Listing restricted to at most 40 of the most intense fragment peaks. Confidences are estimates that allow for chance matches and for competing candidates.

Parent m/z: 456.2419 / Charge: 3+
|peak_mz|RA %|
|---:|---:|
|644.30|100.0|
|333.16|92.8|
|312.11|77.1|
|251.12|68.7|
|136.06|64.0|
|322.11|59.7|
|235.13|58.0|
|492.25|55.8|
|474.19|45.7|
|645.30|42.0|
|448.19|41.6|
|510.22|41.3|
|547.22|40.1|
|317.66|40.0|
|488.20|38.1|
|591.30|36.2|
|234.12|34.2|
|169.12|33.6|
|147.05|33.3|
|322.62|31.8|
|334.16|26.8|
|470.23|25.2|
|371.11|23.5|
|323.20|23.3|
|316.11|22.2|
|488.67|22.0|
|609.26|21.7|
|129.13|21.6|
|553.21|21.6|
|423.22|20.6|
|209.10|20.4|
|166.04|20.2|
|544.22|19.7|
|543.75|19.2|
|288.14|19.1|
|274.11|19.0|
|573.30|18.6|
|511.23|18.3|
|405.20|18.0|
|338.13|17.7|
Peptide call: IHATSVNPVDWK 0.99
Modifications: none; Molecular formula: C62H95N17O18; Share of listed intensity explained: 49%; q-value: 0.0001; Protein: Alcohol dehydrogenase, zinc-binding (Tery_2910, Q110J6); Taxon: Trichodesmium erythraeum
Peaks accounted for: 147.05 y1, 333.16 y2, 448.19 y3, 547.22 y4, 274.11 y4^2, 644.30 y5, 251.12 b2, 322.11 b3, 423.22 b4, 510.22 b5, 609.26 b6, 129.13 y1-H2O, 316.11 y2-NH3, 405.20 b4-H2O, 492.25 b5-H2O, 511.23 b5 iso1, 645.30 y5 iso1

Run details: The sample under study is from Trichodesmium erythraeum IMS101. Recorded for this sample: strain: IMS101. The enzyme used for digestion was trypsin. Spectrometer: Orbitrap Fusion. Fragment masses are of low resolution, good to about 0.5 m/z.